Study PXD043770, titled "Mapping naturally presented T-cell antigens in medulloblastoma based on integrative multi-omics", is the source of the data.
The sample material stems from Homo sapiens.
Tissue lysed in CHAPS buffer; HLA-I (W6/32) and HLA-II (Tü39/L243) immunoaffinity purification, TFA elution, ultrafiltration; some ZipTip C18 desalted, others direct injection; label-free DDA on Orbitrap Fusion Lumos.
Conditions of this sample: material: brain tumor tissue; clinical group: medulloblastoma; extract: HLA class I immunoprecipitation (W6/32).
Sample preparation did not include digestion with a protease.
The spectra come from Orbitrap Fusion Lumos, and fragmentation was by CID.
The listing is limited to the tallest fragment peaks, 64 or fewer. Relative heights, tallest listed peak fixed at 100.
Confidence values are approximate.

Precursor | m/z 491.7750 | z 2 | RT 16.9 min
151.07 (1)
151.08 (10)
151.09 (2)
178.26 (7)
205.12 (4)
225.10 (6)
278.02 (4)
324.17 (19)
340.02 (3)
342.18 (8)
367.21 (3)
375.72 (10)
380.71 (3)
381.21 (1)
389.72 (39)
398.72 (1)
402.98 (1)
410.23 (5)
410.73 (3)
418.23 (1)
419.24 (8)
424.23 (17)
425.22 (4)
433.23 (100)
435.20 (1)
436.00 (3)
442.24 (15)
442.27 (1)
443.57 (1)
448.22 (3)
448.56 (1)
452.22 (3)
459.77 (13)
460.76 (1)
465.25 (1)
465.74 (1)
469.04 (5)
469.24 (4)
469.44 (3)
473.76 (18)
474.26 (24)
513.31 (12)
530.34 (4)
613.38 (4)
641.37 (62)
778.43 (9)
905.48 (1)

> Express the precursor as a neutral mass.
981.535 Da = 2 × (m/z − 1.00728).

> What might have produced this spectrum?
RITAAQHSV (0.99)

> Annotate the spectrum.
433.23 [b8++], 641.37 [b6+], 389.72 [b7++], 324.17 [y3-H2O+], 424.23 [b8-H2O++], 513.31 [b5+], 778.43 [b7+], 342.18 [y3+], 225.10 [int(HS)], 205.12 [y2+], 613.38 [a6+], 380.71 [b7-H2O++], 452.22 [y4-H2O+], 442.27 [b4+]

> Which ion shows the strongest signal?
m/z 433.23 is identified as b8++, representing the first 8 residues (RITAAQHS), charge 2+.